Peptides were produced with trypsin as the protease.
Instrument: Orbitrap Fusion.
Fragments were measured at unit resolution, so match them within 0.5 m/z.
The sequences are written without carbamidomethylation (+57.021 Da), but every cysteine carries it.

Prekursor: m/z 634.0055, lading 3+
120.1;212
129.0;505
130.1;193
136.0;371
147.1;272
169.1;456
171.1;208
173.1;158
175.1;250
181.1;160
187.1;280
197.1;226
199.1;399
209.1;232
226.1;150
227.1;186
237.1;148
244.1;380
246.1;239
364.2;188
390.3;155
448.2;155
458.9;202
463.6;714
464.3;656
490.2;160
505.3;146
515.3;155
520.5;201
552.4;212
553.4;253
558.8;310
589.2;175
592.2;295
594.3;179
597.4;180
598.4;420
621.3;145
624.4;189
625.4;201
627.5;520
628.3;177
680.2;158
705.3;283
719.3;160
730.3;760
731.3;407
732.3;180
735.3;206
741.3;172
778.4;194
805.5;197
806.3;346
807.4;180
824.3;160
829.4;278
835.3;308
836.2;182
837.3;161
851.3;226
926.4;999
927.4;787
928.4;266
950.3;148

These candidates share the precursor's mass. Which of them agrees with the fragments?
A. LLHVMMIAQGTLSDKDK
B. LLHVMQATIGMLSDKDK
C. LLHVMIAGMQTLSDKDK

Answer: C
The matched b and y ions number 13 for A, 13 for B and 16 for C.

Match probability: 99%
Fragment annotation:
* 129.0 = y1-H2O
* 147.1 = y1
* 199.1 = a2
* 209.1 = b2-H2O
* 227.1 = b2
* 364.2 = b3
* 390.3 = y3
* 505.3 = y4
* 558.8 = y15^3
* 592.2 = y5
* 594.3 = b5
* 597.4 = y11^2
* 598.4 = b11^2
* 705.3 = y6
* 719.3 = y13^2
* 778.4 = b7
* 806.3 = y7
* 807.4 = y7 13C
* 835.3 = b8
* 836.2 = b8 13C